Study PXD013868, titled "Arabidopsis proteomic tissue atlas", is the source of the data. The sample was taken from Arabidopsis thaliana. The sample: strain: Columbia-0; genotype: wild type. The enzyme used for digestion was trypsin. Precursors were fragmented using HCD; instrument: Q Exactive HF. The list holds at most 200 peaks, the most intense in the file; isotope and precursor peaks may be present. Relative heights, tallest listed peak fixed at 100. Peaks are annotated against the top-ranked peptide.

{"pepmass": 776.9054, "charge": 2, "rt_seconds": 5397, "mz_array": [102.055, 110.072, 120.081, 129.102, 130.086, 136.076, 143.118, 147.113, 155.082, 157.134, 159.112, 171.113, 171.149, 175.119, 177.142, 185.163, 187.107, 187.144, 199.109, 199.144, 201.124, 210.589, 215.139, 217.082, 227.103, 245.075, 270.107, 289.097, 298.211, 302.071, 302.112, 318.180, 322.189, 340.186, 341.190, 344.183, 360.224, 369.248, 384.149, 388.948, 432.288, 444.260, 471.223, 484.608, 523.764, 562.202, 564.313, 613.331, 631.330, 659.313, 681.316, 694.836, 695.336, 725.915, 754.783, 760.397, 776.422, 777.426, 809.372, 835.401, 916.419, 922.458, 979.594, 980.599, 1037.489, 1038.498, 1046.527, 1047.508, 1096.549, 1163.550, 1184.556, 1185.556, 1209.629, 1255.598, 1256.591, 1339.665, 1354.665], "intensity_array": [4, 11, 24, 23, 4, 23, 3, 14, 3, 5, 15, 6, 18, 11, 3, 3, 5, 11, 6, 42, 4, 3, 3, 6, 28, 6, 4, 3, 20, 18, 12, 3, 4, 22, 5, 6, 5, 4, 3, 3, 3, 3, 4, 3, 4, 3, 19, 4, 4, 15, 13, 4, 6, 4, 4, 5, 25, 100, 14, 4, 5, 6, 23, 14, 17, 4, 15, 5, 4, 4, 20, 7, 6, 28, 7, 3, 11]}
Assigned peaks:
  175.119 y1
  322.189 y2
  681.316 y5
  809.372 y6
  922.458 y7
  1037.489 y8
  1184.556 y9
  1255.598 y10
  1354.665 y11
  199.144 b2
  298.211 b3
  369.248 b4
  613.331 b6-H2O
  171.149 a2
  318.180 int(VAF)
  102.055 imm(E)
  120.081 imm(F)
  1038.498 y8 iso1
  1185.556 y9 iso1
  1256.591 y10 iso1
Rank 1: VVVAFDIQTEEFR [high]
Modifications: none
Formula: C71H109N17O22
Calculated mass: 1551.7933 Da
Share of listed intensity explained: 32%
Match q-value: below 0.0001
Order not shown by the fragments: T9-E11